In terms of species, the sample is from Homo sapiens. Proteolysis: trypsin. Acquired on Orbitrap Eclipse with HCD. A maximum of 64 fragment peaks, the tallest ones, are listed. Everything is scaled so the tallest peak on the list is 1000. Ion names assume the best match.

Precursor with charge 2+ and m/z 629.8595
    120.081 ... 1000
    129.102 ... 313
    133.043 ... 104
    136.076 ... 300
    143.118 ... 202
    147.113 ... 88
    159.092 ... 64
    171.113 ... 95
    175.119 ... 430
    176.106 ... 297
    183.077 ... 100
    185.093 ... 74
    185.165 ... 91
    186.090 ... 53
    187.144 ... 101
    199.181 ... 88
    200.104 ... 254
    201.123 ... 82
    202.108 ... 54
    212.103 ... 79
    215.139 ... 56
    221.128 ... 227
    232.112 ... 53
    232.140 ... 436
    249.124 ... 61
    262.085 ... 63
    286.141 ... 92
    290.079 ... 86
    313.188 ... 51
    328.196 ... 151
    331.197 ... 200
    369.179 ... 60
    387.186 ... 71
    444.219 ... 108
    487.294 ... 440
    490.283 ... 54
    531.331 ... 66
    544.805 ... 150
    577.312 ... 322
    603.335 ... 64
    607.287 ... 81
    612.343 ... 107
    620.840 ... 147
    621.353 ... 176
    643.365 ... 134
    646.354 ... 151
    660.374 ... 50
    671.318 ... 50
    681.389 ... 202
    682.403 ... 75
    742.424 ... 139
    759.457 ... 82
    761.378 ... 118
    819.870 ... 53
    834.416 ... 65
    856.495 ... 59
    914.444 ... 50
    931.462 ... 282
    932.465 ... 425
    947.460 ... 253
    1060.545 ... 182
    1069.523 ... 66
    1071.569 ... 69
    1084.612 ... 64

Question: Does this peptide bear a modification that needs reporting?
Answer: The answer is no.

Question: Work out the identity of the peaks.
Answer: 487.294 y8++, 175.119 y1, 143.118 a2, 621.353 prec-NH3++, 544.805 y9++, 742.424 y6-NH3, 643.365 y5-NH3, 171.113 b2, 286.141 b3, 759.457 y6, 387.186 b4, 1071.569 y9-NH3, 531.331 y4, 1084.612 b10, 369.179 b4-H2O, 660.374 y5

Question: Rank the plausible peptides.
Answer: GLDTLVESIRR
Estimated probability: 99%
Another precursor seems to contribute: FTC(cam)EMFHPNIYPDGR, 3+, precursor 628.61. Ions: 232.140 y2, 249.124 b2, 444.219 y4, 607.287 y5, 834.416 y7, 931.462 y8